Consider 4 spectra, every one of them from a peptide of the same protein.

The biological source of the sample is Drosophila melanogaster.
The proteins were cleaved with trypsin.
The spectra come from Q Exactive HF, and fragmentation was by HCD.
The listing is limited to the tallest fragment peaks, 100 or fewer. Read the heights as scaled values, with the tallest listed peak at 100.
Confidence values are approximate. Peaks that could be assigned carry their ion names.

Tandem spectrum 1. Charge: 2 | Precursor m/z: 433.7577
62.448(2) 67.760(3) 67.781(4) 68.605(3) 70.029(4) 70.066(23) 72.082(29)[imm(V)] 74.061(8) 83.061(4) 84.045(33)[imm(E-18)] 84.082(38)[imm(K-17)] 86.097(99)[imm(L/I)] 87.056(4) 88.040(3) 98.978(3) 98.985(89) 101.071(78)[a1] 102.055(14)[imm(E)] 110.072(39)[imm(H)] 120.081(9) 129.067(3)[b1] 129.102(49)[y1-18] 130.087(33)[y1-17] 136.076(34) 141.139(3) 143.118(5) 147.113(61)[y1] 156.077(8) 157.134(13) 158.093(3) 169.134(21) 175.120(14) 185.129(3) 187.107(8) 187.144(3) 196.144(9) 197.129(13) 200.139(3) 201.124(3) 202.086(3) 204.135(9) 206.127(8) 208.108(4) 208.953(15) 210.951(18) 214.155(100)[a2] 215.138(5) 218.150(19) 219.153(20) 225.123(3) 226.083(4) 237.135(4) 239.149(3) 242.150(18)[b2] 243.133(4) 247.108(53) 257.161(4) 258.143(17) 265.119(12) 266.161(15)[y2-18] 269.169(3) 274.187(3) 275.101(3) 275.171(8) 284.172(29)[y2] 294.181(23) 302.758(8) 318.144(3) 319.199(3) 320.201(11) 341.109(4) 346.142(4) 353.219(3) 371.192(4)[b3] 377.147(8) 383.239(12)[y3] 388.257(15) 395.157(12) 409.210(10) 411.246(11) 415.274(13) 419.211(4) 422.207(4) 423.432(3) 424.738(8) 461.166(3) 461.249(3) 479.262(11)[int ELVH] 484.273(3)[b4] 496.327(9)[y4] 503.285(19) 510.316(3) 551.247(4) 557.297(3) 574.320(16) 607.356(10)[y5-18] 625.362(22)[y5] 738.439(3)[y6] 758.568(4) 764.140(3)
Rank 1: [+57.0215]-AIELVHK (confidence 0.85)

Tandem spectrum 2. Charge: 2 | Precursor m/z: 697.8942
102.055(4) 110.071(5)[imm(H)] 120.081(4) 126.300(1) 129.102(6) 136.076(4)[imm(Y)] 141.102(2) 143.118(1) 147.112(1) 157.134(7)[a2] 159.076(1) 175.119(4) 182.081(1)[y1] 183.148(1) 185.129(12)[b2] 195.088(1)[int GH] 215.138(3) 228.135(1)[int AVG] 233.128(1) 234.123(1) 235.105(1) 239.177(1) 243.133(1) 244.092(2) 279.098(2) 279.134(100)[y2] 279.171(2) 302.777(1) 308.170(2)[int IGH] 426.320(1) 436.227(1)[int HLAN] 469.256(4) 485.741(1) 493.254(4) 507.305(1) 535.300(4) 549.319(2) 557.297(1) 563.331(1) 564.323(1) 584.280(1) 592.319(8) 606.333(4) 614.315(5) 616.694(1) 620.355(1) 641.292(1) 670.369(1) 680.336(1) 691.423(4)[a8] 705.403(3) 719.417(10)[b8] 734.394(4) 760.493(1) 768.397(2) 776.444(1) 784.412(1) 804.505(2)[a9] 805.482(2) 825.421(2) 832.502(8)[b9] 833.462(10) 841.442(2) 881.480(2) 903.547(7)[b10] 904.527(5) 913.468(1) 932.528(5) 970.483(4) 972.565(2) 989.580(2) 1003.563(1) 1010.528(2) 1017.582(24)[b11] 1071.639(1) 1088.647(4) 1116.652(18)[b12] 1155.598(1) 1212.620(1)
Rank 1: LAVGAIGHLANVPY (confidence 0.99)

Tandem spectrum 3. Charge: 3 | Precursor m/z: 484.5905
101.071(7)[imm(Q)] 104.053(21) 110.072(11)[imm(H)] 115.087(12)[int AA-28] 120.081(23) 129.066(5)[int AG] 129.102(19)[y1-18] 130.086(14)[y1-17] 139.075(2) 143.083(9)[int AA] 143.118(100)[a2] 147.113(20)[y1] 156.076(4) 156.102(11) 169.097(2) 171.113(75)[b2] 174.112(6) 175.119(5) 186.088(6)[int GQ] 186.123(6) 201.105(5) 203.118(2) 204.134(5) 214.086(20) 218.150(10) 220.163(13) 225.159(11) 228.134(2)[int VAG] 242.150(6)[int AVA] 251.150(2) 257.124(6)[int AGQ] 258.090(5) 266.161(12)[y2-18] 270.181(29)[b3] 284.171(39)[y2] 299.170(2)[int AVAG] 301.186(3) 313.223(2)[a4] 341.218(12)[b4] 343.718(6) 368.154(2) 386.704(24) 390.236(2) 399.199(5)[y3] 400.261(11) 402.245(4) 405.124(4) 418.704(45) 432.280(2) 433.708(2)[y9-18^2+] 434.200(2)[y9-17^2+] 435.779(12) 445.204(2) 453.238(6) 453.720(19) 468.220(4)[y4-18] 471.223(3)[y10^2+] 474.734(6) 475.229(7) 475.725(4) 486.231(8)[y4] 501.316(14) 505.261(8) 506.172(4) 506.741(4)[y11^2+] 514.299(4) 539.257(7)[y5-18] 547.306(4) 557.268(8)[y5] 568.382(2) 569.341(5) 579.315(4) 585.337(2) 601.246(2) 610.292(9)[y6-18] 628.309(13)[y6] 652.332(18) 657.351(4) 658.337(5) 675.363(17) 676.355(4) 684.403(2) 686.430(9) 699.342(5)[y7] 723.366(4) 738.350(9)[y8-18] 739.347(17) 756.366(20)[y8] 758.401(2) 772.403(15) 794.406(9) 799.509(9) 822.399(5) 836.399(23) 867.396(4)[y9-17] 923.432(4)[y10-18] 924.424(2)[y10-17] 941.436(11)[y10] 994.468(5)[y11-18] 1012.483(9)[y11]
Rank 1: AVVAVAGQGAAASN[+0.9840]HK (confidence 0.99)

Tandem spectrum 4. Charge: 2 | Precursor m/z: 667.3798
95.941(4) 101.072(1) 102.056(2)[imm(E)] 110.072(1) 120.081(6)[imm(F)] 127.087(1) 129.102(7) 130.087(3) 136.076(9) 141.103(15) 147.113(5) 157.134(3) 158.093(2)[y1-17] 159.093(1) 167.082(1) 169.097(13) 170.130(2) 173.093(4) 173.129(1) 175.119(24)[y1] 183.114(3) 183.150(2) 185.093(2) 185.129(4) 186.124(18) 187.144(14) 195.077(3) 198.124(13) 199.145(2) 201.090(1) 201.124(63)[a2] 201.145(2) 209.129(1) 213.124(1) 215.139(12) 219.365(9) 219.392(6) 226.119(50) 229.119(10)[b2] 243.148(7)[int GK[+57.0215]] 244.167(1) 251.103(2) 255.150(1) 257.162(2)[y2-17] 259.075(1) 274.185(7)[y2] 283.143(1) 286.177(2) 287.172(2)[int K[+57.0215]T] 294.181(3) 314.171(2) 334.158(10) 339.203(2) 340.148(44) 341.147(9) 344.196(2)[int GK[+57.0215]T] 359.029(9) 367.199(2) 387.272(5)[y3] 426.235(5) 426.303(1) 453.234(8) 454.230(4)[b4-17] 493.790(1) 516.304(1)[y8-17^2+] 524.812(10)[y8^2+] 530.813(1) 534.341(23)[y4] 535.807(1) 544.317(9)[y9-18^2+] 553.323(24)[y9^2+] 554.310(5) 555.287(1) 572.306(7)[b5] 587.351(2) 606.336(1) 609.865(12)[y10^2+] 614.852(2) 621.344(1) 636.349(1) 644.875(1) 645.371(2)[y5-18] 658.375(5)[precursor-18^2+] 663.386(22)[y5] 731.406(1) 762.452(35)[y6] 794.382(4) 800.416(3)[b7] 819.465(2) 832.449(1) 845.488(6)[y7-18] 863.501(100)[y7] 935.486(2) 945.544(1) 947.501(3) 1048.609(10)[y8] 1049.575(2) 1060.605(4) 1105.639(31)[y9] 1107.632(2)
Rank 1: DIGK[+57.0215]TVEFLVR (confidence 0.90)

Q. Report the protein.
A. AT02348p (UQCR-C2, Q9VV75).

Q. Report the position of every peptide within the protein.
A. AIELVHK (164-170), AVVAVAGQGAAASNHK (256-271), DIGKTVEFLVR (335-345), LAVGAIGHLANVPY (422-435).

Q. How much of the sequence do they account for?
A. 48 of its 440 residues (11%).